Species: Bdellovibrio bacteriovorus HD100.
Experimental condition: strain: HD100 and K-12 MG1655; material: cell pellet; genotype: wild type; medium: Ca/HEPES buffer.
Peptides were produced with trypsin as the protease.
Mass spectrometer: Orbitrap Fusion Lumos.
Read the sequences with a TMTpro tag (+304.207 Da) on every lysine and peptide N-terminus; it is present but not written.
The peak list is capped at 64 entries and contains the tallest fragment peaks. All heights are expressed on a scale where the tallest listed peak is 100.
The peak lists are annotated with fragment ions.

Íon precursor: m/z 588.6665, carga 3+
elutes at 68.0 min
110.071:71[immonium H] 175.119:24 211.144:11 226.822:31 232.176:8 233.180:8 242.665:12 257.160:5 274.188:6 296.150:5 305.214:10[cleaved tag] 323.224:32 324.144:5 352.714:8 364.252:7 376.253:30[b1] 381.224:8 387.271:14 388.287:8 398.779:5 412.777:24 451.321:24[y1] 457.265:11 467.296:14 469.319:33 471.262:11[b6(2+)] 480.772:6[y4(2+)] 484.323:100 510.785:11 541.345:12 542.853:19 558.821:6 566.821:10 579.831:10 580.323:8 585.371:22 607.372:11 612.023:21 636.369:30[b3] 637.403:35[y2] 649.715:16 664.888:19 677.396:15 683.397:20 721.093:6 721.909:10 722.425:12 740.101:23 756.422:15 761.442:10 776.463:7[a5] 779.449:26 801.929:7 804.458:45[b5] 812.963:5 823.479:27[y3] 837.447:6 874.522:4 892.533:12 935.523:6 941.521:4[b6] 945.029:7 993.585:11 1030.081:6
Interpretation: APYPAHWWK
Confidence: very high
Next best: none close
Elemental formula: C75[13C]14H124N16[15N]4O17
Backbone bonds with an ion: 6 of 8
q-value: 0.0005
Protein's organism: Bdellovibrio bacteriovorus
Neutral mass: 1762.978 Da